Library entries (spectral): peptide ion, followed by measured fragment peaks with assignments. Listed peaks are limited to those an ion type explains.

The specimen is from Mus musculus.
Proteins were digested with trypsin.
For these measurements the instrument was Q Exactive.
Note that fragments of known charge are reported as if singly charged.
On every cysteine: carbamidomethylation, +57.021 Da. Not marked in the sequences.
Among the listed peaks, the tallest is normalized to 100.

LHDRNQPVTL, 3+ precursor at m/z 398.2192
110.072 22 "imm H"
112.087 4 "imm R-NH3"
132.102 48 "y1"
215.140 5 "y2-H2O"
223.155 6 "a2"
233.149 13 "y2"
251.151 20 "b2"
422.708 4 "b7-NH3++"
480.752 3 "b8++"
522.277 4 "b4"
636.318 3 "b5"
736.385 23 "a6"
764.379 100 "b6"
861.434 20 "b7"
Match probability: 0.99

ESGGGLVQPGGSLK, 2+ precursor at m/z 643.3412
129.102 6 "y1-H2O"
147.113 4 "y1"
189.087 6 "a2"
199.071 5 "b2-H2O"
217.082 3 "b2"
228.134 4 "internal-VQ"
256.093 2 "b3-H2O"
260.197 2 "y2"
285.156 4 "internal-GGGL"
299.135 3 "internal-PGGS"
313.114 8 "b4-H2O"
370.136 34 "b5-H2O"
384.225 5 "y8-H2O++"
404.250 3 "y4"
412.219 4 "internal-PGGSL"
461.271 5 "y5"
473.235 4 "a6"
483.220 16 "b6-H2O"
501.230 4 "b6"
540.314 5 "y6-H2O"
558.324 100 "y6"
582.288 4 "b7-H2O"
668.373 9 "y7-H2O"
669.355 31 "y7-NH3"
686.383 15 "y7"
785.451 35 "y8"
898.535 7 "y9"
955.556 8 "y10"
1012.578 6 "y11"
1069.601 11 "y12"
Match probability: 0.99

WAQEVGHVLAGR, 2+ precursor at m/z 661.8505
110.072 14 "imm H"
159.092 51 "imm W"
175.119 22 "y1"
200.103 12 "internal-AQ"
230.131 23 "a2"
232.140 14 "y2"
240.097 7 "internal-QE-H2O"
258.109 9 "internal-QE"
294.156 7 "internal-VGH"
303.177 20 "y3"
329.146 13 "internal-AQE"
369.156 7 "b3-NH3"
386.181 17 "b3"
416.262 33 "y4"
515.225 9 "b4"
515.330 24 "y5"
524.289 14 "y10-H2O++"
652.389 24 "y6"
709.410 100 "y7"
808.486 49 "y8"
937.524 53 "y9"
1048.557 41 "y10-NH3"
1065.584 11 "y10"
1136.618 44 "y11"
Match probability: 0.99